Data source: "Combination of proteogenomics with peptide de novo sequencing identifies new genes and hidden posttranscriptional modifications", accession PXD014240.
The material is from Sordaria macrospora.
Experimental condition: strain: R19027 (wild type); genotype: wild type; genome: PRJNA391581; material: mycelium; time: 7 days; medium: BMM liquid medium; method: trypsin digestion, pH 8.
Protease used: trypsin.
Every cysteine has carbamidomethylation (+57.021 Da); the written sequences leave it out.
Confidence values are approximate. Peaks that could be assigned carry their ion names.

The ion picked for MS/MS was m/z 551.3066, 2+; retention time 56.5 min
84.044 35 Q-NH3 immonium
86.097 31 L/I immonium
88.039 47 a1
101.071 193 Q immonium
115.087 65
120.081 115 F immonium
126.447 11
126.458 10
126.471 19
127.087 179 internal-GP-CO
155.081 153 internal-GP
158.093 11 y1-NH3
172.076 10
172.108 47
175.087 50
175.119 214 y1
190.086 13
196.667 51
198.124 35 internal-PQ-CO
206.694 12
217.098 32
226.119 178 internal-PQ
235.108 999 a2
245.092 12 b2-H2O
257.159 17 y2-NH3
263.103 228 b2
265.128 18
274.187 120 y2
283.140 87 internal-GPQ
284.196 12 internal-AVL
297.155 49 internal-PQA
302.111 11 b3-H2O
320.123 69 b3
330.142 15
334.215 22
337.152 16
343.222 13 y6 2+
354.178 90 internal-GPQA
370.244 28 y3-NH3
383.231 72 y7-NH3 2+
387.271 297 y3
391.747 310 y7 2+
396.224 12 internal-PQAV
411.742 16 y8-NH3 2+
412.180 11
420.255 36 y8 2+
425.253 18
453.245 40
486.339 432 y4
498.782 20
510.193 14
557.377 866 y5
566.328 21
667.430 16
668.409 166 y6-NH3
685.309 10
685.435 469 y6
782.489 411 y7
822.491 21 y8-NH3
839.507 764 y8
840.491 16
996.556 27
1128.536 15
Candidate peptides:
* DFGPQAVLVR (prob. 99%)
Modifications: none
Chemical formula: C50H80N14O14
Calculated mass: 1100.5978 Da
Precursor mass error: +0.7 ppm
Bond coverage: 8 of 9
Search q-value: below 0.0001
Residues the ladder does not order: D1-F2